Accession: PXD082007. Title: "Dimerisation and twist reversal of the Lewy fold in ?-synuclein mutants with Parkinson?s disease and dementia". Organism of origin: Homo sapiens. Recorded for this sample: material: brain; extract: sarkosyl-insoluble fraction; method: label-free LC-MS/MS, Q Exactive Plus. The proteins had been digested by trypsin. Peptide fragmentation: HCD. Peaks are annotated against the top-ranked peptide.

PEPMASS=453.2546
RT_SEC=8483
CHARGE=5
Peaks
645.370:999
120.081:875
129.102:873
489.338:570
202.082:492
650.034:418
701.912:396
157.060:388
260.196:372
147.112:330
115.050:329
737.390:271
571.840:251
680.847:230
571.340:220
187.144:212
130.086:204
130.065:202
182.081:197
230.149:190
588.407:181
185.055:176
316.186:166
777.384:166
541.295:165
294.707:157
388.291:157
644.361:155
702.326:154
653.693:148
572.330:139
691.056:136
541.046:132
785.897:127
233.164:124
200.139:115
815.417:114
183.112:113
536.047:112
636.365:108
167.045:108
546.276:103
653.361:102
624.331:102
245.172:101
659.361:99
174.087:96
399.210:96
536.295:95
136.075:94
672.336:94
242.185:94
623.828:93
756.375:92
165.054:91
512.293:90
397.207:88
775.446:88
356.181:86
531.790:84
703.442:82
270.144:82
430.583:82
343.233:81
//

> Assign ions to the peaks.
147.112 = y1; 260.196 = y2; 388.291 = y3; 489.338 = y4; 245.172 = y4²⁺; 588.407 = y5; 294.707 = y5²⁺; 571.840 = y9²⁺; 645.370 = y10²⁺; 430.583 = y10³⁺; 701.912 = y11²⁺; 775.446 = y12²⁺; 650.034 = y15³⁺; 202.082 = b2; 129.102 = y1-H2O; 130.086 = y1-NH3; 242.185 = y2-H2O; 636.365 = y10-H2O²⁺; 185.055 = b2-NH3; 174.087 = a2; 230.149 = int. TK; 343.233 = int. TKL; 399.210 = int. NRQ; 512.293 = int. LNRQ; 546.276 = int. NRQF; 120.081 = F immonium

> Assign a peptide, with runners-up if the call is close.
1. SNLNRQFLFRPWDVTKLK (confidence 99%)

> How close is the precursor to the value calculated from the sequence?
The calculated m/z comes out at 453.2559, for an error of -3.0 ppm.

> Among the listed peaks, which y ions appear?
y1, y2, y3, y4, y5, y9, y10, y11, y12 and y15.